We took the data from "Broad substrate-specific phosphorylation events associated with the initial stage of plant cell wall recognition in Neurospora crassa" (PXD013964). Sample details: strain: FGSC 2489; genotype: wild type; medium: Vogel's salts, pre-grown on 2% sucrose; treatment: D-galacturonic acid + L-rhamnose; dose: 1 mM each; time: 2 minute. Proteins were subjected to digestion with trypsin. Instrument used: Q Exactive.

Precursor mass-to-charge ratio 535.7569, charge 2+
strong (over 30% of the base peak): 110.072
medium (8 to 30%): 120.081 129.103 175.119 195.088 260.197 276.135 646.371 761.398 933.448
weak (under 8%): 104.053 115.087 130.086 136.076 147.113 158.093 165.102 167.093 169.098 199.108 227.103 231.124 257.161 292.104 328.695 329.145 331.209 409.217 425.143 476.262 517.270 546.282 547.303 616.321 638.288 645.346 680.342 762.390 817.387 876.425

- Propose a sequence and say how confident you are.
  * HGDDVAAMVR, 0.99

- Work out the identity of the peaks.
  175.119 [y1], 476.262 [y4], 547.303 [y5], 646.371 [y6], 761.398 [y7], 876.425 [y8], 933.448 [y9], 195.088 [b2], 425.143 [b4], 158.093 [y1-NH3], 257.161 [y2-NH3], 292.104 [b3-H2O], 167.093 [a2], 104.053 [imm(M)], 110.072 [imm(H)]

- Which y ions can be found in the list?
  y1, y4, y5, y6, y7, y8 and y9.

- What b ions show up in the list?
  b2 and b4.

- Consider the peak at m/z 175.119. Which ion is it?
  m/z 175.119 is labelled y1, which refers to the last residue (R), charge 1+.